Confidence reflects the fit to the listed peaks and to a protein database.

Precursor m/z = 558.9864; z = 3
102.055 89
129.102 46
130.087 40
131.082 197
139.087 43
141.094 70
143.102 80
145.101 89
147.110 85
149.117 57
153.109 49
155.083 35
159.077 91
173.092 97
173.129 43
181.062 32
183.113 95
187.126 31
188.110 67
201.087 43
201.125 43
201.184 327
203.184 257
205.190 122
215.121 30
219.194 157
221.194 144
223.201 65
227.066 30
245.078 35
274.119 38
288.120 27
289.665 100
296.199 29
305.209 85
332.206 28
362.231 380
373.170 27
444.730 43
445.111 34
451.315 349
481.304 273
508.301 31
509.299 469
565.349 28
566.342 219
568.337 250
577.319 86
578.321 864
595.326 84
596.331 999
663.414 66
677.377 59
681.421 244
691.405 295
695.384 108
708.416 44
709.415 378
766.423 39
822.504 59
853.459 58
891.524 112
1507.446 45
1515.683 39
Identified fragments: y1 = 451.32, y2 = 566.34, y3 = 695.38, y4 = 766.42, y5 = 853.46, b1 = 362.23, b2 = 509.30, b3 = 596.33, b4 = 709.42, b5 = 822.50, y3-H2O = 677.38, b3-H2O = 578.32, b4-H2O = 691.41, b6-H2O = 891.52, a2 = 481.30, a3 = 568.34, a4 = 681.42, SA-CO internal = 131.08, SA internal = 159.08, AE-CO internal = 173.09, SL-CO internal = 173.13, SL-H2O internal = 183.11, AE internal = 201.09, SL internal = 201.13, ED-H2O internal = 227.07, ED internal = 245.08, SAE internal = 288.12, E immonium = 102.06, tag ion = 305.21
Proposed sequence: [iTRAQ8plex]-GFSLLSAEDK[iTRAQ8plex]
Confidence: very strong
PTMs: an iTRAQ 8-plex tag on the N-terminus and an iTRAQ 8-plex tag on K10
Chemical formula: C61[13C]14H123N17[15N]2O23
Calculated mass: 1673.9450 Da
Matched intensity: 70%
Cleavages seen: 9 of 9
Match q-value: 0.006
From protein: Poly [ADP-ribose] polymerase 1 (Parp1, P27008)
Stretches of unproven order: none

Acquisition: Source species: Rattus rattus. Sample conditions: material: INS-1E insulinoma cells; strain: INS-1E. Digestion protease: trypsin. Which instrument and fragmentation? LTQ Orbitrap Velos and HCD.